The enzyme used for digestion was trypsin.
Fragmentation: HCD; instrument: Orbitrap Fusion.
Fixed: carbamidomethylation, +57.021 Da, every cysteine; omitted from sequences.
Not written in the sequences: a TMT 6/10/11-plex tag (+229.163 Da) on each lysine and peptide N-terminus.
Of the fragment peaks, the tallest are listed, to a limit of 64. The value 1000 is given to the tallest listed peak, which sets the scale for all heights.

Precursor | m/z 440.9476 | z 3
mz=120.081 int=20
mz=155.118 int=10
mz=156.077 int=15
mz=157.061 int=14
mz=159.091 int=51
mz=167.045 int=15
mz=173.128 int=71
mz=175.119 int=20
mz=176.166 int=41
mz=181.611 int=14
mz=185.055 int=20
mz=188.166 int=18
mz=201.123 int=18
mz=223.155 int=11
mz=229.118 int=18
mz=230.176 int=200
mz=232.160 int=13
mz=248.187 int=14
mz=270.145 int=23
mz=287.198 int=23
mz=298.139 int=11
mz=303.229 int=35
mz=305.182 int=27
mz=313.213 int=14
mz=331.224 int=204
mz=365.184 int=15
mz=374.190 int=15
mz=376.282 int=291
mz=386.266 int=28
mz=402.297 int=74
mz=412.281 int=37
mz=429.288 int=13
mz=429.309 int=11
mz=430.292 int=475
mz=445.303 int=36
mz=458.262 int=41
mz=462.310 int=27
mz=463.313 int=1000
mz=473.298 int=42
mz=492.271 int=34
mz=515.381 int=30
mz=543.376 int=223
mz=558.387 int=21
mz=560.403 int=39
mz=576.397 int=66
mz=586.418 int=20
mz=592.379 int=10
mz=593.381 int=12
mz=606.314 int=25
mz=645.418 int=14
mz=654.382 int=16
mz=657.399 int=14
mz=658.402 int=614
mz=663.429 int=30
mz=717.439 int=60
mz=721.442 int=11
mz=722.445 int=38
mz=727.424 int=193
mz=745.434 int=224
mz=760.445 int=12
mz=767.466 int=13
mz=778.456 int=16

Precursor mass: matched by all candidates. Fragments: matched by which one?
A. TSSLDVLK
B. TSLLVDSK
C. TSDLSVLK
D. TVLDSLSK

D = TVLDSLSK.

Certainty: 0.99
Fragment ions: 463.313 is y2, 658.402 is b4, 430.292 is b2, 376.282 is y1, 745.434 is b5, 543.376 is b3, 331.224 is b1, 727.424 is b5-H2O, 402.297 is a2, 576.397 is y3, 717.439 is a5, 412.281 is b2-H2O, 445.303 is y2-H2O, 303.229 is a1, 515.381 is a3, 663.429 is y4, 558.387 is y3-H2O, 778.456 is y5, 645.418 is y4-H2O, 232.160 is y2^2, 760.445 is y5-H2O, 223.155 is y2-H2O^2